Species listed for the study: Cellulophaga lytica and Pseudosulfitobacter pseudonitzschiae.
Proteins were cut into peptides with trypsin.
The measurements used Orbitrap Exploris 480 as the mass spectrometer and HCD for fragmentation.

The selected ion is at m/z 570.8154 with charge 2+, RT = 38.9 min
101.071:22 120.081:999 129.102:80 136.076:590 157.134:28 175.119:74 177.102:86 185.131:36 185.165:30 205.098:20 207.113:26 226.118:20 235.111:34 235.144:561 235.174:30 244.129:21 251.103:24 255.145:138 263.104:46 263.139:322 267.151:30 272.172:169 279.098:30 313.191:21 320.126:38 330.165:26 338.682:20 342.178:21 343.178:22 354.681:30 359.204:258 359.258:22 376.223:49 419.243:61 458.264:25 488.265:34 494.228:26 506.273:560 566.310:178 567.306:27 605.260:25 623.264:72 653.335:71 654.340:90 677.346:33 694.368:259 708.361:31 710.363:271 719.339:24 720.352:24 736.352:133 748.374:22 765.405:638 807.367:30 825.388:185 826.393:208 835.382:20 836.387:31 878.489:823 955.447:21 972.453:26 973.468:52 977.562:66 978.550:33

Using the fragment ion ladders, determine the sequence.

Converting the precursor at m/z 570.8154 (2+) to neutral mass gives 1139.616 Da.

y series, C-terminal end first, starting from the mass of water plus a proton (19.018):
y1 175.119: +156.101 = R
y2 272.172: +97.053 = P
y3 419.243: +147.071 = F
y4 566.310: +147.067 = F
y5 694.368: +128.058 = Q
y6 765.405: +71.037 = A
y7 878.489: +113.084 = L/I
y8 977.562: +99.073 = V
Remainder from the last y ion to MH+: 163.06 = Y

Starting from a proton (1.007), the b series reads from the N-terminus:
b2 263.139: +262.132 = a gap that could be V + Y
b3 376.223: +113.084 = L/I

Answer: the peptide is YVIAQFFPR, with calculated mass 1139.613 Da. The ladders do not distinguish L from I.

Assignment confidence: firm, 99%
Peak labels:
120.081	imm. F
878.489	y(7)+
765.405	y(6)+
136.076	imm. Y
235.144	a(2)+
263.139	b(2)+
694.368	y(5)+
566.310	y(4)+
272.172	y(2)+
255.145	y(2)-NH3+
175.119	y(1)+
977.562	y(8)+
419.243	y(3)+
376.223	b(3)+
185.131	internal IA
677.346	y(5)-NH3+
157.134	internal IA-CO
748.374	y(6)-NH3+
101.071	imm. Q